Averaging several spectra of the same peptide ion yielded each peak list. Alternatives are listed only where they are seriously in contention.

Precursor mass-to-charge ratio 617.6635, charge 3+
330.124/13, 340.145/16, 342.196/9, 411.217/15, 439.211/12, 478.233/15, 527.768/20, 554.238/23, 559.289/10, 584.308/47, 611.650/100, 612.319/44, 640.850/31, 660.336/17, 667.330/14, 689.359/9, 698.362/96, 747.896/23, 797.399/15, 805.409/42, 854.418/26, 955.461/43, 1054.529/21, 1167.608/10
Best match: QLDVDILVTGHTHQFK
Confidence: 99%
Modified residues: none; Formula: C83H131N23O25; Intensity explained: 89%; Backbone bonds with an ion: 11 of 15; Order not fixed by the main ion series: Q1-L2, H13-K16
Fragment annotation: 330.12 int. DVD, 340.15 b3-17, 342.20 int. DIL, 439.21 b4-17, 478.23 y8^2+, 527.77 y9^2+, 554.24 b5-17, 559.29 y4, 584.31 y10^2+, 611.65 parent-18^3+, 640.85 y11^2+, 660.34 y5, 689.36 y12-18^2+, 698.36 y12^2+, 747.90 y13^2+, 797.40 y6, 805.41 y14^2+, 854.42 y7, 955.46 y8, 1054.53 y9, 1167.61 y10

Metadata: organism=Zea mays. Fragmentation mode: CID.